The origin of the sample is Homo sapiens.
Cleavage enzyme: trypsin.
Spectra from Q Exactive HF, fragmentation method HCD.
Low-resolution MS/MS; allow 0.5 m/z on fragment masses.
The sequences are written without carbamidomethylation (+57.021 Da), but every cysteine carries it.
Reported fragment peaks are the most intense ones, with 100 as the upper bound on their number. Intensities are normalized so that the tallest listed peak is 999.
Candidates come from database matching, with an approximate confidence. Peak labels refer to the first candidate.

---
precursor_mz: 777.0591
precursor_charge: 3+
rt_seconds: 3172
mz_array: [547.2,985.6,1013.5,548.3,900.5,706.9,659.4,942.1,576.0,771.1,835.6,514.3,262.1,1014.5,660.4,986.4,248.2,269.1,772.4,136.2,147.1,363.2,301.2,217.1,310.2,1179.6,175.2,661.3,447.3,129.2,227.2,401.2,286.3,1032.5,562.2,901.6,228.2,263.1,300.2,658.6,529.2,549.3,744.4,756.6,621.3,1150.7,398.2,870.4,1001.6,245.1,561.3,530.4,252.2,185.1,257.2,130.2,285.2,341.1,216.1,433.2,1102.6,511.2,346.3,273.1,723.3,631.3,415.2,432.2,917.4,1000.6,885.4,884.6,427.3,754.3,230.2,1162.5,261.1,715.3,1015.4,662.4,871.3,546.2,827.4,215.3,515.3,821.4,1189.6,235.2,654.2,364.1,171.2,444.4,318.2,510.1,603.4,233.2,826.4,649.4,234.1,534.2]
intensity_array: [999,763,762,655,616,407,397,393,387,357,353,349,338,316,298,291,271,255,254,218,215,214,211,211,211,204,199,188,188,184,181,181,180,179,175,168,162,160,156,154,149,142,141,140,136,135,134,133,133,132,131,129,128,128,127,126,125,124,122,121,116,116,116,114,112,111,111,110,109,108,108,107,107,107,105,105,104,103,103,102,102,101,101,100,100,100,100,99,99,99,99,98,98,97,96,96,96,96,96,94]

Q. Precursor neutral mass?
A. 2328.155 Da; that is (m/z − 1.00728) times 3.

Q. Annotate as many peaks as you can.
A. 147.1 y1 +K | 310.2 y2 +Y | 447.3 y3 +H | 561.3 y4 +N | 660.4 y5 +V | 917.4 y7 +QE | 1032.5 y8 +D | 1179.6 y9 +F | 715.3 y11^2 +LH | 546.2 b4 | 659.4 b5 +I | 900.5 b8 +IAG | 1013.5 b9 +L | 1150.7 b10 +H | 576.0 b10^2 | 649.4 b11^2 +F | 706.9 b12^2 +D | 835.6 b14^2 +QE | 942.1 b16^2 +VN | 269.1 b2-NH3 | 529.2 b4-NH3 | 631.3 a5 | 772.4 b6 or y6-NH3 | 136.2 Imm-Y | 901.6 b8+i | 1014.5 b9+i

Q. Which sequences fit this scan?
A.
#1 ERPYIIAGLHFDQEVNHYK: very high